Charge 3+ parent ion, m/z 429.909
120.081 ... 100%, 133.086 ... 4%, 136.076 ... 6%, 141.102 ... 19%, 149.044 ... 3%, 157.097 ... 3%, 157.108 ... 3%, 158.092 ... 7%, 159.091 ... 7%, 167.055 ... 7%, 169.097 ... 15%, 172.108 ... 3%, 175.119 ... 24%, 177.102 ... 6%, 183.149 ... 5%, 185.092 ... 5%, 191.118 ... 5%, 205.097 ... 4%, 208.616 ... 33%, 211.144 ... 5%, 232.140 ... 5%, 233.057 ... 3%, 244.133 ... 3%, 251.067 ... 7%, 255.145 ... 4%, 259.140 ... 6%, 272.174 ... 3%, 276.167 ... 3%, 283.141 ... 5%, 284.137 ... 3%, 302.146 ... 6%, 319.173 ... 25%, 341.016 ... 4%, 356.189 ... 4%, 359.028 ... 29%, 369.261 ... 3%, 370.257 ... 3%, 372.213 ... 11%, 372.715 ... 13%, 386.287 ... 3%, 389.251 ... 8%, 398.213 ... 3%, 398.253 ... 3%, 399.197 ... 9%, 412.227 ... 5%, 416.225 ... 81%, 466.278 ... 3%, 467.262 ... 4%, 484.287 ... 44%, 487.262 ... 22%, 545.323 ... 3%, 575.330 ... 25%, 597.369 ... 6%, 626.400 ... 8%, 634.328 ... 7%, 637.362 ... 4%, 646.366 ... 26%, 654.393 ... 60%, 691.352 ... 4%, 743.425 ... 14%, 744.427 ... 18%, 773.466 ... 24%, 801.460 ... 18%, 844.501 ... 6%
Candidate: RLVDLGFAPSGR (prob. 99%)
Molecular formula: C57H94N18O16; Organism: Salpingoeca rosetta; Measured neutral mass: 1286.705 Da
Fragment assignments: {"120.08": "immonium F", "416.23": "y4", "654.39": "b6", "484.29": "b4", "208.62": "y4^2", "319.17": "y3", "773.47": "a7", "175.12": "y1", "487.26": "y5", "141.10": "AP-CO internal", "801.46": "b7", "169.10": "AP internal", "399.20": "y4-NH3", "626.40": "a6", "634.33": "y6", "158.09": "y1-NH3", "302.15": "y3-NH3", "177.10": "GF-CO internal", "597.37": "b5", "185.09": "PS internal", "232.14": "y2", "691.35": "y7", "467.26": "b4-NH3", "205.10": "GF internal", "637.36": "b6-NH3", "157.10": "PS-CO internal", "369.26": "b3", "157.11": "y1-H2O", "466.28": "b4-H2O", "398.21": "y4-H2O", "244.13": "y5^2"}

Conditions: Enzyme: trypsin.